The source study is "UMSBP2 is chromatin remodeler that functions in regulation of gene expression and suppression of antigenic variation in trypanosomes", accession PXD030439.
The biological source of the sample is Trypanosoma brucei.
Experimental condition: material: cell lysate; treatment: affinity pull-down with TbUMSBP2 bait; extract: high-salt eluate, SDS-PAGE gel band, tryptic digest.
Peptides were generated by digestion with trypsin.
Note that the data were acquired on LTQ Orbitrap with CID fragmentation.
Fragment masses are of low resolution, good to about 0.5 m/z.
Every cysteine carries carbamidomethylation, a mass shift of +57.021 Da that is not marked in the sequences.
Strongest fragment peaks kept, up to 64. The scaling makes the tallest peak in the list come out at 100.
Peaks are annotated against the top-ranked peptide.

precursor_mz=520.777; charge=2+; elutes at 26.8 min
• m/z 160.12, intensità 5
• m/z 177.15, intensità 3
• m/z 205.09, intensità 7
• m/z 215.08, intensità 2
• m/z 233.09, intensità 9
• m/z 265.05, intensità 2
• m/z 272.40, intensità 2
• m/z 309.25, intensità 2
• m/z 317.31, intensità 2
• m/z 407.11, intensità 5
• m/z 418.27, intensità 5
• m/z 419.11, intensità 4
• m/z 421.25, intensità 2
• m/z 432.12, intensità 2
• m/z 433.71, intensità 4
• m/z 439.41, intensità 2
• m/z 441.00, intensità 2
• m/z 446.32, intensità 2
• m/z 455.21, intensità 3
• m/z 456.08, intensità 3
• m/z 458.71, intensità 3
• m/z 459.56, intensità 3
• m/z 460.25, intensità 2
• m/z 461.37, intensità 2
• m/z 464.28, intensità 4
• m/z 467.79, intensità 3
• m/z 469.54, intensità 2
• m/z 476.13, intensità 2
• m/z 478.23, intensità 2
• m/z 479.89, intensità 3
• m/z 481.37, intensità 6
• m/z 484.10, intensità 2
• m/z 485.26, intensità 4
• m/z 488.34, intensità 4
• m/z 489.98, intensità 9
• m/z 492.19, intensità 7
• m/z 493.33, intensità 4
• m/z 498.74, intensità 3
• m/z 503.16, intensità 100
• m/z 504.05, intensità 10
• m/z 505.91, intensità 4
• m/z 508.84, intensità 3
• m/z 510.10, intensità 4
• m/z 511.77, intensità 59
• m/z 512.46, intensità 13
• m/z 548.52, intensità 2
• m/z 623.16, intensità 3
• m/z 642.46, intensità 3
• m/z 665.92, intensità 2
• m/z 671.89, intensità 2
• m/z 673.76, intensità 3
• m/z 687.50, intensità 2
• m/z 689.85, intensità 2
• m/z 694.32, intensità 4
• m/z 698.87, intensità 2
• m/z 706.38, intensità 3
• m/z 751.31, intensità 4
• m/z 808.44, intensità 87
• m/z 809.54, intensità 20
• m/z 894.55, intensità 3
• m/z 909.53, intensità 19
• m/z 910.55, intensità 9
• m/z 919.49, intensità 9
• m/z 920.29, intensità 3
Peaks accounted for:
y3 +LGK: 317.31
y4 +T: 418.27
y6 +YI: 694.32
y8 +GG: 808.44
y9 +T: 909.53
y9++: 455.21
b2 +MT: 233.09
b5 +GGY: 510.10
b9: 894.55
b2-H2O: 215.08
b5-H2O: 492.19
b7-H2O: 706.38
a2: 205.09
precursor-H2O++: 511.77
y8 iso1: 809.54
y9 iso1: 910.55
Candidate: MTGGYITLGK
Confidence in the match: almost certain
PTMs: none | Calculated monoisotopic mass: 1039.5372 Da | Explained intensity: 48% | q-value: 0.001 | Order taken from the database: L8-G9